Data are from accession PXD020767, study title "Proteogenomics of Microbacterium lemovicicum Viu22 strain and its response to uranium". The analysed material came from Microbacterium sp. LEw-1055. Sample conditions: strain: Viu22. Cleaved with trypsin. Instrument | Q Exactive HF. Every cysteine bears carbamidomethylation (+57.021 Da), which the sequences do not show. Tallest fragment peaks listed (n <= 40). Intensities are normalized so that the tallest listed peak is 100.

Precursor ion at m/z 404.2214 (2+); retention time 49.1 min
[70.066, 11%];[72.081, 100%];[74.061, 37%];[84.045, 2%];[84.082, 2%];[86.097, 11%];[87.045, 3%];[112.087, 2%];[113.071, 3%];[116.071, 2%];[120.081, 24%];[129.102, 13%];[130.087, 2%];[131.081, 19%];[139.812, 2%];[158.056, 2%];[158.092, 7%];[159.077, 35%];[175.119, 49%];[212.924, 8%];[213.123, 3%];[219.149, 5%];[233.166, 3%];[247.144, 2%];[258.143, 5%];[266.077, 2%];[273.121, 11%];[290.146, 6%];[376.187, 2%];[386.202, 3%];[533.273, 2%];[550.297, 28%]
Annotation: imm V 72.081 | a1 74.061 | imm L/I 86.097 | imm R-17 112.087 | imm F 120.081 | a2 131.081 | y1-17 158.092 | b2 159.077 | y1 175.119 | int. VF-28 219.149 | int. VF 247.144 | b3 258.143 | y2-17 273.121 | y2 290.146 | int. FLD 376.187 | y3-17 386.202 | y4-17 533.273 | y4 550.297
Top hit: TGVFLDR
How sure: 0.95
Modified residues: none | Chemical formula: C36H58N10O11 | Theoretical neutral mass: 806.4287 Da | Mass error: -0.5 ppm | Matched intensity: 86% | Bonds covered: 4 of 6 | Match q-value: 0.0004 | Precursor neutral mass: 806.428 Da